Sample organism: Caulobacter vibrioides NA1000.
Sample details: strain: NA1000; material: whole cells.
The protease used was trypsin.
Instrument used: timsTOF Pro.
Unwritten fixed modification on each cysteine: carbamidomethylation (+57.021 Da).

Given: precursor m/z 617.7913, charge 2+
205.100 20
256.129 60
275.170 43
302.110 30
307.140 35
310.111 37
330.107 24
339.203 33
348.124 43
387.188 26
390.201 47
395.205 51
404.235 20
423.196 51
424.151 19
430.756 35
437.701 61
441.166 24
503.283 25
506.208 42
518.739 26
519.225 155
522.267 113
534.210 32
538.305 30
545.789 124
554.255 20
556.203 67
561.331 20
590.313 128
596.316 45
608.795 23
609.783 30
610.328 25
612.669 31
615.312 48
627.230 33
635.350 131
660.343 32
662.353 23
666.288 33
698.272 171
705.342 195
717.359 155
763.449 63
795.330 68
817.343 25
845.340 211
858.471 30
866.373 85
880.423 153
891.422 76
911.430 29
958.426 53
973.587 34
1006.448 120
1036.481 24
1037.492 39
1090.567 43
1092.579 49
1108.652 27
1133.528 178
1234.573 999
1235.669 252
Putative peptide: TPGLAEFPDCK
Confidence: 0.90
PTMs: only the fixed ones; Molecular formula: C54H83N13O18S; Mass error: -1.6 ppm; Bond coverage: 8 of 10; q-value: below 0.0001; Residues the ladder does not order: P8-D9, C10-K11
Explained peaks:
b_3: 256.129
y_2: 307.140
y_9^2: 518.739
y_4: 519.225
prec-H2O^2: 608.795
y_5: 666.288
y_6: 795.330
y_7: 866.373
y_9: 1036.481
y_10: 1133.528
prec: 1234.573
Likely also present: HGDIVLKPLYGGGGSGVAR (3+), giving b_3 310.111, b_4 423.196, b_5 522.267, b_6 635.350, y_8 660.343, y_9 717.359, b_7 763.449, y_10 880.423, b_9 973.587, y_12 1090.567